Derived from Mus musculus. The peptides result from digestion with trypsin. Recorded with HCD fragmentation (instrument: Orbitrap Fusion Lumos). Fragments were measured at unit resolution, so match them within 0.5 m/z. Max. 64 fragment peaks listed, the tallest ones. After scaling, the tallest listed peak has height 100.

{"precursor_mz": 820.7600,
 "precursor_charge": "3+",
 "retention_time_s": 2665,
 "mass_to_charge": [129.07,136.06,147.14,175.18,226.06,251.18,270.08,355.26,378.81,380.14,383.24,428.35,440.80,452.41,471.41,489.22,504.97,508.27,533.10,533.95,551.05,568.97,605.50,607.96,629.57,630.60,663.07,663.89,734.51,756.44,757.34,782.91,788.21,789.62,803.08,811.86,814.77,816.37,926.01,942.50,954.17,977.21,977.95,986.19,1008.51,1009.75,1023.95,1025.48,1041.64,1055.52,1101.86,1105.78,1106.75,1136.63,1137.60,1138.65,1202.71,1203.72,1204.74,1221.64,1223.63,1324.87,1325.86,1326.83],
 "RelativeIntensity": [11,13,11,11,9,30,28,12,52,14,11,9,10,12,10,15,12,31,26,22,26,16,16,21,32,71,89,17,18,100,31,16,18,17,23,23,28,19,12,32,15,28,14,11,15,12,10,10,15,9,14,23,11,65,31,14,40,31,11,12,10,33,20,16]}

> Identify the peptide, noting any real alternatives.
1) LHEQPQFQGAPGDLSVPAVEKGR: 99%

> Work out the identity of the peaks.
y1 at 175.18, b2 at 251.18, y7^2 at 378.81, b3 at 380.14, y8^2 at 428.35, b7^2 at 440.80, y4 at 489.22, b8^2 at 504.97, b4 at 508.27, b10^2 at 568.97, y12-H2O^2 or b5 at 605.50, y13^2 at 663.07, y7 at 756.44, y7 iso1 at 757.34, precursor-H2O^3 at 814.77, y9 at 942.50, y19^2 at 977.21, b8 at 1008.51, y10 at 1055.52, y21^2 at 1105.78, b10 at 1136.63, b10 iso1 at 1137.60, y13 at 1324.87, y13 iso1 at 1325.86

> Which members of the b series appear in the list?
b2, b3, b4, b7, b8 and b10.